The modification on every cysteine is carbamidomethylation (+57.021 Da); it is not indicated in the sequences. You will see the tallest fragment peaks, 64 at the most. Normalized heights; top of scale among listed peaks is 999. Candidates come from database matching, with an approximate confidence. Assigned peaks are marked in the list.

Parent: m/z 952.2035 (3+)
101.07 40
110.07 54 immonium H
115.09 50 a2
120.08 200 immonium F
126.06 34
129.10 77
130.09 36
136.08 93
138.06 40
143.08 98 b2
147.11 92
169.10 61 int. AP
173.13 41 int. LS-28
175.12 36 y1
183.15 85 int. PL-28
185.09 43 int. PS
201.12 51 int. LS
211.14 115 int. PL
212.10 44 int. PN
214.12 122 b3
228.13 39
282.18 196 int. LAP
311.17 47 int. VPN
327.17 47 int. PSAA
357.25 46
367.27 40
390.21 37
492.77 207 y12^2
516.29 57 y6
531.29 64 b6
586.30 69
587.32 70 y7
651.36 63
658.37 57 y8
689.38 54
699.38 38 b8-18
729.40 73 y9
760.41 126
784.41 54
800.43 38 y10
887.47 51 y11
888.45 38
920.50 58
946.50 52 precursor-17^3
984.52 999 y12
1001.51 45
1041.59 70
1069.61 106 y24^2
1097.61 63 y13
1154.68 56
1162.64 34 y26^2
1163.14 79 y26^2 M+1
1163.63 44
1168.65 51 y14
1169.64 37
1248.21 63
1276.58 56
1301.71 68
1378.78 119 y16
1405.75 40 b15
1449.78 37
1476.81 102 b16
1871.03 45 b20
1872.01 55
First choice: AAAFGLSVPNVHGALAPLAIPSAAAAAAAAGR
Confidence: 99%
Theoretical neutral mass: 2853.5613 Da; Explained intensity: 70%; Residues whose order the peaks leave open: F4-L6, S7-V8, P9-L15, P17-L18, A27-G31

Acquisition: The sample is from Homo sapiens. Conditions of this sample: material: cell line; strain: IGROV1CP. Acquired with HCD fragmentation.